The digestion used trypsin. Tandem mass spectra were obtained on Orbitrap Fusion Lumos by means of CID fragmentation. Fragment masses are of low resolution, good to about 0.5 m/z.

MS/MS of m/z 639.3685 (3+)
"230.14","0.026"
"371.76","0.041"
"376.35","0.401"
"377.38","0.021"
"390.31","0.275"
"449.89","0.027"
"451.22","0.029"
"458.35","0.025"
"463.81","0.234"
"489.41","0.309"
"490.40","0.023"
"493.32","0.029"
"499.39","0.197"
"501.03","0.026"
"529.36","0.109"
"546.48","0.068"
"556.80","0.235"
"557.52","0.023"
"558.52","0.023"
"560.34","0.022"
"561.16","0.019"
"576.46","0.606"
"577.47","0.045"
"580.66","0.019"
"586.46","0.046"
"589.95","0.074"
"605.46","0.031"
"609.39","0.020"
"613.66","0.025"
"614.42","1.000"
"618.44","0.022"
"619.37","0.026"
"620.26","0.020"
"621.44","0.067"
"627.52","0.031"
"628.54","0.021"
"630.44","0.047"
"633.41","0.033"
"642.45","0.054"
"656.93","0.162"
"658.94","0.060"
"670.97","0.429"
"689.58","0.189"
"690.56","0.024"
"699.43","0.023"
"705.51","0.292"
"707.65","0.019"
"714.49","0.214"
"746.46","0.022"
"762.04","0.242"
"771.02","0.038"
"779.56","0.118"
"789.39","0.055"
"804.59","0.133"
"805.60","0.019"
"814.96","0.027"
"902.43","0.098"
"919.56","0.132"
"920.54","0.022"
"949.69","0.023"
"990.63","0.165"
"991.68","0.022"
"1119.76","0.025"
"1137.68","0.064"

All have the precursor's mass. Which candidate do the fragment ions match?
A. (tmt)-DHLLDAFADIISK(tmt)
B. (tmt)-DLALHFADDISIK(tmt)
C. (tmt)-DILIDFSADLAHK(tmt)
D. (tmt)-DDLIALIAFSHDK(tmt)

Answer: B, (tmt)-DLALHFADDISIK(tmt). Number of matched b and y ions: 8 for A, 20 for B, 3 for C and 4 for D.

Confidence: 99%
Annotation: y1 at 376.35; y2 at 489.41; y3 at 576.46; y4 at 689.58; y5 at 804.59; y6 at 919.56; y7 at 990.63; y8 at 1137.68; b2 at 458.35; b3 at 529.36; b4 at 642.45; b5 at 779.56; b5++ at 390.31; b6++ at 463.81; b7++ at 499.39; b8++ at 556.80; b9++ at 614.42; b10++ at 670.97; b11++ at 714.49; b12++ at 771.02; b11-H2O++ at 705.51; b12-H2O++ at 762.04; y1 isotope at 377.38; y3 isotope at 577.47; y4 isotope at 690.56; y5 isotope at 805.60; y6 isotope at 920.54; y7 isotope at 991.68